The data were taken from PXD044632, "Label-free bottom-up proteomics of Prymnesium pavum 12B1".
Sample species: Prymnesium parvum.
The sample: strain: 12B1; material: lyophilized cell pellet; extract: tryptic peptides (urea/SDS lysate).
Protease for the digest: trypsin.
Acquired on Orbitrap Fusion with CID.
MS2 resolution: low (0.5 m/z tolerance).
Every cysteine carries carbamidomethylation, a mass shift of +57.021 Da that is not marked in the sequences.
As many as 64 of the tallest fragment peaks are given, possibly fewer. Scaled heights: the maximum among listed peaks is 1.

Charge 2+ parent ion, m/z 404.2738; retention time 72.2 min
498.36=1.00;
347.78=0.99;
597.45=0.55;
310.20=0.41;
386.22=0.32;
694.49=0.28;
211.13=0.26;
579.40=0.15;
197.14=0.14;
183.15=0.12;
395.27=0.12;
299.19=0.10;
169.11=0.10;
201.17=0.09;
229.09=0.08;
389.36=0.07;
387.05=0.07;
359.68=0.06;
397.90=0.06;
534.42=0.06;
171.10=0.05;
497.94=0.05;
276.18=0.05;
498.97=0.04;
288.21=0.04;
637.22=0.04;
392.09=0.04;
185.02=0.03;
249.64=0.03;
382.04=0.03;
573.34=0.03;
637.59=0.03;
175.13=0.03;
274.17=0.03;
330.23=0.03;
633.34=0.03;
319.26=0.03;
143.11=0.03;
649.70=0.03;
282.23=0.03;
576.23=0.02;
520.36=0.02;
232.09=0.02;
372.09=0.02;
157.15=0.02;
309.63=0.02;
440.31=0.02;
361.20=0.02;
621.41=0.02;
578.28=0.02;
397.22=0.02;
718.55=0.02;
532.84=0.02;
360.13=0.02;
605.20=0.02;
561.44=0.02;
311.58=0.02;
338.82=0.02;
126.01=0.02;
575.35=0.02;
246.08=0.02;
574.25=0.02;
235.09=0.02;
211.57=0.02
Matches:
#1 IPVPILR (firm, 99%)
Explained intensity: 67%; Species: Prymnesium parvum; Order not shown by the fragments: P4-I5
Assigned peaks: 157.15 = y1-H2O, 175.13 = y1, 183.15 = a2, 211.13 = b2, 282.23 = a3, 288.21 = y2, 299.19 = y5(2+), 310.20 = b3, 347.78 = y6(2+), 395.27 = precursor-H2O(2+), 498.36 = y4, 520.36 = b5, 579.40 = y5-H2O, 597.45 = y5, 633.34 = b6, 694.49 = y6